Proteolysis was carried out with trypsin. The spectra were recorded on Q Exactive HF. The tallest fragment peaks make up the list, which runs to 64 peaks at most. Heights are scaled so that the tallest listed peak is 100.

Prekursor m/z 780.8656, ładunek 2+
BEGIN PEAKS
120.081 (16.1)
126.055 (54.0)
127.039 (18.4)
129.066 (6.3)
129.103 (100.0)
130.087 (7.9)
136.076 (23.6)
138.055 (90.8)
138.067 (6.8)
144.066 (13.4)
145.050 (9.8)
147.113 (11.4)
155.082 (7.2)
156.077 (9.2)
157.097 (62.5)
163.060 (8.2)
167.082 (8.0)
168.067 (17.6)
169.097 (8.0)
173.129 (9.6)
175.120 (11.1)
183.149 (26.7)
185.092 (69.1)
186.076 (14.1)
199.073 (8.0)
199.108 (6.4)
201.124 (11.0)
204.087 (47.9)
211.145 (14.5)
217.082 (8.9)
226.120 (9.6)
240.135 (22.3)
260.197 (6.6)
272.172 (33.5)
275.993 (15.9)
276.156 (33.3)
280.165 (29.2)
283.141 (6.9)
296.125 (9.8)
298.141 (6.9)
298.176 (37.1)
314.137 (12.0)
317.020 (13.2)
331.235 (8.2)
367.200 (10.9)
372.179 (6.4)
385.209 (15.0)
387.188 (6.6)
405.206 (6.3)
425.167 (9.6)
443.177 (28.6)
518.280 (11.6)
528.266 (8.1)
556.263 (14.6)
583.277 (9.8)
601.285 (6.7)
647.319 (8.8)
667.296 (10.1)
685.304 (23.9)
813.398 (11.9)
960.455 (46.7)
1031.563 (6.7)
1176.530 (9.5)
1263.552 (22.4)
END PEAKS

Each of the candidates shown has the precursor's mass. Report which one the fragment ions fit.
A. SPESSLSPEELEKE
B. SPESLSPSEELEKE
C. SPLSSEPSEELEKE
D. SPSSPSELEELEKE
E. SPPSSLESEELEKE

C, SPLSSEPSEELEKE. Tally of matched b and y ions: 8 for A, 8 for B, 10 for C, 5 for D and 5 for E.

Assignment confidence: very high, 99%
Fragment ions:
  276.156 y2
  518.280 y4
  647.319 y5
  960.455 y8
  1176.530 y10
  1263.552 y11
  185.092 b2
  298.176 b3
  385.209 b4
  601.285 b6
  387.188 y3-H2O
  167.082 b2-H2O
  280.165 b3-H2O
  367.200 b4-H2O
  583.277 b6-H2O
  157.097 a2
  296.125 int. SEP-H2O
  314.137 int. SEP
  372.179 int. EEL
  443.177 int. EPSE
  556.263 int. PSEEL
  685.304 int. PSEELE